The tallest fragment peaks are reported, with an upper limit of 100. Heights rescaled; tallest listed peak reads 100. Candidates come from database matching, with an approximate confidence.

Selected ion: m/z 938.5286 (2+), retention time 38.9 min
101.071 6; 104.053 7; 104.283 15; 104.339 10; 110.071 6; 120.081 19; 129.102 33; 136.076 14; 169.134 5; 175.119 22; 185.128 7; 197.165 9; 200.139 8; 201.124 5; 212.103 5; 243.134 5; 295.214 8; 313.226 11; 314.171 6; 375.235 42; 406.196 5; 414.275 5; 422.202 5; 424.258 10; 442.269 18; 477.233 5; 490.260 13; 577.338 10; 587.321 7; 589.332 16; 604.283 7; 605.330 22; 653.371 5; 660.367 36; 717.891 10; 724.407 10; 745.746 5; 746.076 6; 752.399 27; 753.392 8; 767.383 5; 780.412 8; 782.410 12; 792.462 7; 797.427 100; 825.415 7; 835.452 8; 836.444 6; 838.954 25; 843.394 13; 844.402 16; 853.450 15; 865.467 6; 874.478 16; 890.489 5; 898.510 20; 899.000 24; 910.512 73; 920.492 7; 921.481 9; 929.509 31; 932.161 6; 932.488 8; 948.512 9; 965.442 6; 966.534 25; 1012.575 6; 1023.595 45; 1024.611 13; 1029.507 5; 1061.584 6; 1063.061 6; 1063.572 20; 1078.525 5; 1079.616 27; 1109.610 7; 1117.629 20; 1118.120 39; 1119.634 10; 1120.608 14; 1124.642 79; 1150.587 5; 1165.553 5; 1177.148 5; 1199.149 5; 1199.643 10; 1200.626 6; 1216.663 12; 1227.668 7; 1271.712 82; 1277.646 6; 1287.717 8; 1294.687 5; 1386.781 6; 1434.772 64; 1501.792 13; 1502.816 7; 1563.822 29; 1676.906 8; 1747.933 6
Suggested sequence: KALEYFTLIHAVDSLR
How sure: high
Formula: C87H138N22O24 | Calculated mass: 1875.0254 Da | Mass error: +9.2 ppm | Matched intensity: 69% | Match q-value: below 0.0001 | Species: Akkermansia muciniphila | Precursor neutral mass: 1875.043 Da
Interpreted peaks: 110.07 (imm(H)); 120.08 (imm(F)); 136.08 (imm(Y)); 175.12 (y1+); 185.13 (internal AL); 200.14 (b2+); 201.12 (internal SL); 243.13 (internal LE); 295.21 (b3-H2O+); 313.23 (b3+); 314.17 (internal ALE); 375.24 (y3+); 406.20 (internal LEY); 424.26 (b4-H2O+); 442.27 (b4+); 477.23 (internal ALEY); 490.26 (y4+); 577.34 (a5+); 587.32 (b5-H2O+); 589.33 (y5+); 605.33 (b5+); 660.37 (y6+); 717.89 (y12++); 724.41 (a6+); 752.40 (b6+); 780.41 (y7-NH3+); 782.41 (y13++); 797.43 (y7+); 838.95 (y14++); 853.45 (b7+); 865.47 (y15-H2O++); 874.48 (y15++); 910.51 (y8+); 929.51 (prec-H2O++); 948.51 (b8-H2O+); 966.53 (b8+); 1023.60 (y9+); 1079.62 (b9+); 1124.64 (y10+); 1199.64 (b10-NH3+); 1216.66 (b10+); 1271.71 (y11+); 1287.72 (b11+); 1386.78 (b12+); 1434.77 (y12+); 1501.79 (b13+); 1563.82 (y13+); 1676.91 (y14+); 1747.93 (y15+)

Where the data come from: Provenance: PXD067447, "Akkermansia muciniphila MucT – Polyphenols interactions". Organism(s): Akkermansia muciniphila ATCC BAA-835. Experimental condition: strain: MucT (ATCC BAA-835); material: cells; medium: basal medium; treatment: vehicle control; time: 12 h. The digestion used trypsin. Instrument = Orbitrap Exploris 480; fragmentation = HCD.